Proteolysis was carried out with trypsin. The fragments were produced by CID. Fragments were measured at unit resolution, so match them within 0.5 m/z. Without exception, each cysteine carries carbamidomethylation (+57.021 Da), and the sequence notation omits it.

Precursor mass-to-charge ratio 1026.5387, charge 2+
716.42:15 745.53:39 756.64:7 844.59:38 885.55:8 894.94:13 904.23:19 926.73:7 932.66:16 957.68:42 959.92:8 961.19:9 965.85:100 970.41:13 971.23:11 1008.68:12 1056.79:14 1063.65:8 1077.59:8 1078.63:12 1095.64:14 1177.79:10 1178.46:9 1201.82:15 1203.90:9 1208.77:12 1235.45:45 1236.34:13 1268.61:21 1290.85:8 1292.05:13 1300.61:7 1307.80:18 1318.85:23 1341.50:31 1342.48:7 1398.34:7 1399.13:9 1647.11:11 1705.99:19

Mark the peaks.
y7 at 745.53, y8 at 844.59, y9 at 957.68, y10 at 1056.79, y11 at 1203.90, y12 at 1318.85, y15 at 1647.11, b9 at 1095.64, b10 at 1208.77, b11 at 1307.80, b14 at 1705.99, b15²⁺ at 904.23, b16²⁺ at 932.66, b17²⁺ at 961.19, b6-H2O at 716.42, b9-H2O at 1077.59, b9-NH3 at 1078.63, b11-NH3 at 1290.85

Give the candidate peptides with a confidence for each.
EYIDNVDFVIVRELTGGL [99%]

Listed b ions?
b9, b10, b11, b14, b15, b16 and b17.

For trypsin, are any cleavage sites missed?
1, located after R12.